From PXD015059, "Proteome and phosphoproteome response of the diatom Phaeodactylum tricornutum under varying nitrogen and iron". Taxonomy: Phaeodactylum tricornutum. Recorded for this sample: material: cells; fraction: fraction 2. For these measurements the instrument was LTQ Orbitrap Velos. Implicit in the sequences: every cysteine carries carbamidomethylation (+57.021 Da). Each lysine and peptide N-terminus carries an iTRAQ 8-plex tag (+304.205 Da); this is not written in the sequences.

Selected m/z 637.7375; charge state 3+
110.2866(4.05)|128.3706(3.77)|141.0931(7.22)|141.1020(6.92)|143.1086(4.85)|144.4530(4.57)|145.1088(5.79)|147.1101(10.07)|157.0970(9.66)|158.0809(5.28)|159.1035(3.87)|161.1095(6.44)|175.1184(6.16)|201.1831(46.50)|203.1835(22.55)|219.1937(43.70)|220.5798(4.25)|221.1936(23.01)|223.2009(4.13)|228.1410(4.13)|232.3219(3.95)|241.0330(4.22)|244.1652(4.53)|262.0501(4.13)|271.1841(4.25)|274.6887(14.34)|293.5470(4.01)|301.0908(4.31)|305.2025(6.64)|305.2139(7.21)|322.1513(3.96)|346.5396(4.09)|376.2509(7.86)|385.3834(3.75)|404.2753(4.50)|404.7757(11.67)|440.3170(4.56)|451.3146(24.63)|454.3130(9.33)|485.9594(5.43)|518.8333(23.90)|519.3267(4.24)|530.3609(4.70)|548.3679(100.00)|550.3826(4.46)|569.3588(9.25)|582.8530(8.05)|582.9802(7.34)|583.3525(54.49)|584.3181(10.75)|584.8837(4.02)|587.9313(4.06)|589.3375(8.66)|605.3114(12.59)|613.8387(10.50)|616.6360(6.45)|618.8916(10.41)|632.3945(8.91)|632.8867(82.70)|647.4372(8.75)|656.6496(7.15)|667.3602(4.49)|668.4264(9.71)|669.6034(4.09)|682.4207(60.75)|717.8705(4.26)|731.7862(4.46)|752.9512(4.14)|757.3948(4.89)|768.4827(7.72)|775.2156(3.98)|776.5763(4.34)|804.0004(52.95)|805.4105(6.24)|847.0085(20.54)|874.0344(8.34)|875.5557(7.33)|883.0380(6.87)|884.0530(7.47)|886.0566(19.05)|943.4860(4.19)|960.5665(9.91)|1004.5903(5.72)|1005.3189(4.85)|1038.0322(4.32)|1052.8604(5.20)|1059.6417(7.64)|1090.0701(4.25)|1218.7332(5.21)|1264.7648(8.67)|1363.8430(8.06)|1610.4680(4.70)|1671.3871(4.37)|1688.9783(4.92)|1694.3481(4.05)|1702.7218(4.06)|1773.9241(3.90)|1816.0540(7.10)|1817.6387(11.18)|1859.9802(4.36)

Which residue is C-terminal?
Lysine, K.

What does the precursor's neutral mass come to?
Computed: 1910.191 Da. Method: (m/z − 1.00728) × 3.

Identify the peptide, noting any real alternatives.
AKVEEVVPK
Probability correct: 99%

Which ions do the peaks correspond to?
y2(2+) = 274.6887, cleaved tag = 305.2139, b1 = 376.2509, b2(2+) = 404.7757, y1 = 451.3146, b3(2+) = 454.3130, b4(2+) = 518.8333, b4(2+)+i = 519.3267, y2-H2O = 530.3609, y2 = 548.3679, b5(2+) = 583.3525, b6(2+) = 632.8867, y3 = 647.4372, b7(2+) = 682.4207, y8(2+) = 768.4827, y5 = 875.5557, y6 = 1004.5903, b6 = 1264.7648, b7 = 1363.8430

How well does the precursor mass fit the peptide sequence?
The mass error is -3.2 ppm, as the calculated m/z is 637.7396.